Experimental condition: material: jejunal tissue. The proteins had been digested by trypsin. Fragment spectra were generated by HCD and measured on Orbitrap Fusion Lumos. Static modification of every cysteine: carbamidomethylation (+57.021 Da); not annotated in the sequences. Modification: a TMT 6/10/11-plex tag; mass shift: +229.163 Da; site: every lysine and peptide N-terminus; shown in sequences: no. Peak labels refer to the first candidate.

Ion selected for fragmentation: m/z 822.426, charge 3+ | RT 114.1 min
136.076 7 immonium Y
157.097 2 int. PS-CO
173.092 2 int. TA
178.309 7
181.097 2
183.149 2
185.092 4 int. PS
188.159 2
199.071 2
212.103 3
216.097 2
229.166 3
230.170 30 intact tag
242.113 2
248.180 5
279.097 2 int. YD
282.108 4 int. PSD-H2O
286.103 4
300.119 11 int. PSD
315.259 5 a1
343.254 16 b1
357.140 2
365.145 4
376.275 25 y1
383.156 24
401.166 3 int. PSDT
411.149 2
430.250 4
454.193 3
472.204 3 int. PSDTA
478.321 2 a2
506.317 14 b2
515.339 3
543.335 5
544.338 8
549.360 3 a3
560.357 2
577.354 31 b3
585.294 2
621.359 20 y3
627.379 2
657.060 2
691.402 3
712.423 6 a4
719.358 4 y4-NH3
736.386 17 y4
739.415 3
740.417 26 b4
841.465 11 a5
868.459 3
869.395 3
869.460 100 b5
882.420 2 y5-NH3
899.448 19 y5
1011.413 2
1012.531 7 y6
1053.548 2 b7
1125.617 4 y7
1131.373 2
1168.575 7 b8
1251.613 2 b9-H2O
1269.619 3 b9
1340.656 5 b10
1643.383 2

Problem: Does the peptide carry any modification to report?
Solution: Modifications to report: none.

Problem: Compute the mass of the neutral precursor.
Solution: Evaluating 3 × (m/z − 1.00728) gives 2464.256 Da.

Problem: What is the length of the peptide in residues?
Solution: Residues: 17.

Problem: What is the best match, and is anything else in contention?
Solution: LYAYEPSDTALLYDNMK
ID confidence: 99%
Competing matches: none found

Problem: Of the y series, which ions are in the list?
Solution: y1, y3, y4, y5, y6 and y7.

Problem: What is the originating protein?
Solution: Anterior gradient protein 2 homolog (Agr2, O88312), residues 149 to 165.

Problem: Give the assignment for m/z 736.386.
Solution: At m/z 736.386: y4, corresponding to the last 4 residues (DNMK), charge 1+.